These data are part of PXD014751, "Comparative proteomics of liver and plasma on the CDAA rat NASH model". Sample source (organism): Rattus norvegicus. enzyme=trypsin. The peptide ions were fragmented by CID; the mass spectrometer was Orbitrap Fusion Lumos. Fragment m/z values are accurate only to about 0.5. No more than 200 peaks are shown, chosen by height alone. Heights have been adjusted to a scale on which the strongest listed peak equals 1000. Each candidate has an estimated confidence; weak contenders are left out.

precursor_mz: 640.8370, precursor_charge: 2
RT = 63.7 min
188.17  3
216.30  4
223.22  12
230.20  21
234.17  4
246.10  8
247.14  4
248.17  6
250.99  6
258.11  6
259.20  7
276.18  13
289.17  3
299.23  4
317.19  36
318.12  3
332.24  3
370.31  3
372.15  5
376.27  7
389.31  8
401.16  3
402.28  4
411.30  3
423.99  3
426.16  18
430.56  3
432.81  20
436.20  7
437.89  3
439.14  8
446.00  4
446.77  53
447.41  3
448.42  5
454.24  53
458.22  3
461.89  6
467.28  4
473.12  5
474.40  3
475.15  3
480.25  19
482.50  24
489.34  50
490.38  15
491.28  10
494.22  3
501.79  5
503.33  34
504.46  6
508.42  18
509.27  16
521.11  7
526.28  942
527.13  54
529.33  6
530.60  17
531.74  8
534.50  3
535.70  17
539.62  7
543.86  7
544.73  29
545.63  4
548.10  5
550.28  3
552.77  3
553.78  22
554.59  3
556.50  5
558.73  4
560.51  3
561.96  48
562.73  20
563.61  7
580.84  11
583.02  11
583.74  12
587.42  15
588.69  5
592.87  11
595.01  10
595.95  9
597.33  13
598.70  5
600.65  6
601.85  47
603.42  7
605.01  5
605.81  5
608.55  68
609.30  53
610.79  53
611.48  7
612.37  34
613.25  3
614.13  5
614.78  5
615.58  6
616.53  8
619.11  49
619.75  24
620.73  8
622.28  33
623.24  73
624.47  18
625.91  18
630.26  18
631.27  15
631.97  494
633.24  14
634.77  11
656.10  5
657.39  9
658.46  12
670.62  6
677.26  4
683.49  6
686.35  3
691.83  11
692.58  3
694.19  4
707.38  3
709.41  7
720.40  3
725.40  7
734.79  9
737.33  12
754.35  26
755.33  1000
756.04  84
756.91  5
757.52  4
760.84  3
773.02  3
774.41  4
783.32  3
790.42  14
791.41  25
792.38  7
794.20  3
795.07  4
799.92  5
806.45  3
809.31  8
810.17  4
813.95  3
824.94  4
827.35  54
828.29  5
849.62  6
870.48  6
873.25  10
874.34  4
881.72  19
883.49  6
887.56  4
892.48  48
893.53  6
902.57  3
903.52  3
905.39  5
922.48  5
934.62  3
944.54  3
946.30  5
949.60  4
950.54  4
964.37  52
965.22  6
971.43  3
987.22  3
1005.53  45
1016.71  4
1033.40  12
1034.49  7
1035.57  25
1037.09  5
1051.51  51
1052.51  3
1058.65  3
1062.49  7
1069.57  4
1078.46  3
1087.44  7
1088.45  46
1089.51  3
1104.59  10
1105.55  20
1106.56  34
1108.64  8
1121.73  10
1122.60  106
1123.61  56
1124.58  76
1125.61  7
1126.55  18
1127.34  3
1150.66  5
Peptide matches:
#1 [+229.1629]-SHWDHITR (secure)
Mods: a TMT 6/10/11-plex tag on the N-terminus
Chemical formula: C54[13C]4H86N17[15N]O15
Calculated monoisotopic mass: 1279.6625 Da
Explained intensity: 57%
Protein: Enoyl-CoA hydratase, mitochondrial (Echs1, P14604)
Location: 118-125
Organism: Rattus norvegicus
Observed mass: 1279.659 Da
Cleavage: one end was not made by the enzyme
Order not shown by the fragments: W3-D4
Annotation: b_1 at 317.19; b_2 at 454.24; y_4 at 526.28; y_4 13C at 527.13; a_3 at 612.37; b_3-H2O at 622.28; precursor-H2O++ at 631.97; b_4 at 755.33; y_6 at 827.35; y_6 13C at 828.29; b_5 at 892.48; b_5 13C at 893.53; y_7 at 964.37; y_7 13C at 965.22; b_6 at 1005.53; b_7-H2O at 1088.45; b_7-H2O 13C at 1089.51; b_7 at 1106.56